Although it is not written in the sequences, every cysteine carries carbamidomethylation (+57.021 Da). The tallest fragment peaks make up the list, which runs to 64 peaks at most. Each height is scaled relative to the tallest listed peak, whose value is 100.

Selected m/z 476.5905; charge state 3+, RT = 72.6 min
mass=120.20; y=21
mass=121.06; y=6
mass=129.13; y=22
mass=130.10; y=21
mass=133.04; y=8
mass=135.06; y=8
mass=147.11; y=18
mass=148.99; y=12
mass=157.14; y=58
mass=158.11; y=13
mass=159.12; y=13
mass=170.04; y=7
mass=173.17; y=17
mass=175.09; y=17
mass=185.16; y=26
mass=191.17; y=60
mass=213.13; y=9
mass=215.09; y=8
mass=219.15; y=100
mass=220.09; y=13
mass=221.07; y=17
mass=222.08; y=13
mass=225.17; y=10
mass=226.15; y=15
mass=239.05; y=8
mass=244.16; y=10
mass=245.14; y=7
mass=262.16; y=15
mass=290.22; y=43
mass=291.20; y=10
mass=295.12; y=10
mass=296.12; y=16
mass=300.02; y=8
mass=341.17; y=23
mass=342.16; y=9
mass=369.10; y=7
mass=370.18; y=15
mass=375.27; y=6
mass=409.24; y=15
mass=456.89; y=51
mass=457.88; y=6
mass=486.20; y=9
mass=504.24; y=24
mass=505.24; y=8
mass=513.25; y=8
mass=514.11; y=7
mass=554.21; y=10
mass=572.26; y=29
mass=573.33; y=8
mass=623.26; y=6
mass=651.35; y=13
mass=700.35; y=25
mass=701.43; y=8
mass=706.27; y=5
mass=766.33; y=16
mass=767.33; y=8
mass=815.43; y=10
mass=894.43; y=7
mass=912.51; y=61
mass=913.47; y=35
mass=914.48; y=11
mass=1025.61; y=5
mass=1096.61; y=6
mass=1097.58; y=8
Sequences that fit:
* IAFALPDKYFDK, 0.99
Monoisotopic mass: 1426.7497 Da; Mass error: +0.0 ppm; Intensity explained: 43%; Source protein: Triosephosphate isomerase (tpiA, A0QWW4); Species: Mycolicibacterium smegmatis
Fragment matches: F immonium at 120.20, y1-H2O at 129.13, y1 at 147.11, a2 at 157.14, b2 at 185.16, y2-H2O at 244.16, y2 at 262.16, a4 at 375.27, y3 at 409.24, y7^2+ at 456.89, y8-H2O^2+ at 504.24, y8^2+ at 513.25, y4 at 572.26, y4 iso1 at 573.33, y5 at 700.35, y5 iso1 at 701.43, y6 at 815.43, y7-H2O at 894.43, y7 at 912.51, y7 iso1 at 913.47, y8 at 1025.61, y9 at 1096.61

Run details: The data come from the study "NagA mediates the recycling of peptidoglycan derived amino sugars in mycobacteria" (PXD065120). Organism(s): Mycolicibacterium smegmatis. Digestion protease: trypsin. MS/MS acquired on Orbitrap Fusion. Fragments were measured at unit resolution, so match them within 0.5 m/z.